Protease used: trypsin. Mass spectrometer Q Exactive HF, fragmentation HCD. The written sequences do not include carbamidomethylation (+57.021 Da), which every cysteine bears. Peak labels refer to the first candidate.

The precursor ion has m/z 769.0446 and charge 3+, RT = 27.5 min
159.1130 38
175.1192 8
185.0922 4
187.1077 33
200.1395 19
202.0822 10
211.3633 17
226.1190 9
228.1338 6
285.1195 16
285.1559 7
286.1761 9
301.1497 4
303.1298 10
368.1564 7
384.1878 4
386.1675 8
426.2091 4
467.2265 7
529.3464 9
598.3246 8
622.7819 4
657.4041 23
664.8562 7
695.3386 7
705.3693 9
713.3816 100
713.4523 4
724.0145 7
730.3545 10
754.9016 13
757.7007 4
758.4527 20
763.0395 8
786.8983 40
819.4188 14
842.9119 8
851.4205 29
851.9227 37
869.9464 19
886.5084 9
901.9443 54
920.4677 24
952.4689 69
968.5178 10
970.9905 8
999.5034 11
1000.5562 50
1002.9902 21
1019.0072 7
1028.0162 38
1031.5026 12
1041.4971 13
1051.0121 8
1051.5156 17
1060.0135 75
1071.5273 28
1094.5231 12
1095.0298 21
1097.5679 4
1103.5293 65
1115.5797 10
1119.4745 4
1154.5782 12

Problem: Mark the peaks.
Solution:
m/z 175.1192: y(1) +R
m/z 529.3464: y(5)
m/z 657.4041: y(7) +GA
m/z 758.4527: y(8) +T
m/z 886.5084: y(9) +Q
m/z 1000.5562: y(10) +N
m/z 1115.5797: y(11) +N(deam)
m/z 664.8562: y(13) 2+ +GR
m/z 713.3816: y(14) 2+ +P
m/z 786.8983: y(15) 2+ +M(ox)
m/z 851.4205: y(16) 2+ +E
m/z 901.9443: y(17) 2+ +T
m/z 952.4689: y(18) 2+ +T
m/z 1002.9902: y(19) 2+ +T
m/z 1031.5026: y(20) 2+ +G
m/z 1060.0135: y(21) 2+ +G
m/z 1103.5293: y(22) 2+ +S
m/z 187.1077: b(2) +VS
m/z 301.1497: b(4) +GG
m/z 1097.5679: y(11)-H2O
m/z 754.9016: y(15)-CH4SO 2+
m/z 819.4188: y(16)-CH4SO 2+
m/z 842.9119: y(16)-NH3 2+
m/z 869.9464: y(17)-CH4SO 2+
m/z 920.4677: y(18)-CH4SO 2+
m/z 970.9905: y(19)-CH4SO 2+
m/z 999.5034: y(20)-CH4SO 2+
m/z 1028.0162: y(21)-CH4SO 2+
m/z 1051.0121: y(21)-H2O 2+
m/z 1071.5273: y(22)-CH4SO 2+
m/z 1094.5231: y(22)-H2O 2+
m/z 226.1190: b(3)-H2O
m/z 384.1878: b(5)-H2O
m/z 159.1130: a(2)
m/z 763.0395: prec-H2O 3+
m/z 202.0822: int(SGG)
m/z 303.1298: int(SGGT)
m/z 426.2091: int(PGRN(deam))
m/z 851.9227: y(16) 2+ isotope
m/z 1051.5156: y(21)-H2O 2+ isotope
m/z 1095.0298: y(22)-H2O 2+ isotope

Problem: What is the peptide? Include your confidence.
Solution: VSGGTTTEM(ox)PGRN(deam)NQTGAALGIR
Match confidence: good, 85%
Not ruled out: VSGGTTTEM(ox)PGRNN(deam)QTGAALGIR, speculative, 15%
Positional isomers that this scan does not fully resolve.

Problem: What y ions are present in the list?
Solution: y1, y5, y7, y8, y9, y10, y11, y13, y14, y15, y16, y17, y18, y19, y20, y21 and y22.

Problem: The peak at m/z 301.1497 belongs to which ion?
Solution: m/z 301.1497 is b(4): the first 4 residues (VSGG), charge 1+.